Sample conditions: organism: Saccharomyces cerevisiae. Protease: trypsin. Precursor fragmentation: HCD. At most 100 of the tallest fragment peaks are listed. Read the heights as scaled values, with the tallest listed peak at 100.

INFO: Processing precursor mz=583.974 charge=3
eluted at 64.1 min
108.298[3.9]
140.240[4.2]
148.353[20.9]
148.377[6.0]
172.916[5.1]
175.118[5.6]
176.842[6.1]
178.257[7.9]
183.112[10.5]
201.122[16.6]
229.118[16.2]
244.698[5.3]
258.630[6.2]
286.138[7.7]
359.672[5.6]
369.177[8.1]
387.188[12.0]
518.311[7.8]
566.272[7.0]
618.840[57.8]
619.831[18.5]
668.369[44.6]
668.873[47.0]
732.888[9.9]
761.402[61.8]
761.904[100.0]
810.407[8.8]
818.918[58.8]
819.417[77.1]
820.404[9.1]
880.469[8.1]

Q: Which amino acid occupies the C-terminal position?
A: Residue: arginine (R).

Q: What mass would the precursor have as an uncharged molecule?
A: It is 1748.900 Da, since (m/z − 1.00728) × 3 gives that value.

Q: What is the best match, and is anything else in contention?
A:
1. LN(deam)GEVAERPQHLVMR, 99%

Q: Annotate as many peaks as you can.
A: 175.12 = y1; 201.12 = a2; 229.12 = b2; 286.14 = b3; 518.31 = y4; 618.84 = y10^2+; 668.37 = y11^2+; 668.87 = y11^2+ isotope; 732.89 = y12^2+; 761.40 = y13^2+; 761.90 = y13^2+ isotope; 810.41 = y14-NH3^2+; 818.92 = y14^2+; 819.42 = y14^2+ isotope; 880.47 = y7

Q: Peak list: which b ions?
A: b2 and b3.

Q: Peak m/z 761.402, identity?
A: The ion y13^2+ gives the peak at m/z 761.402; it corresponds to the last 13 residues (GEVAERPQHLVMR), charge 2+.

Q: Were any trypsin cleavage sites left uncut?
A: No.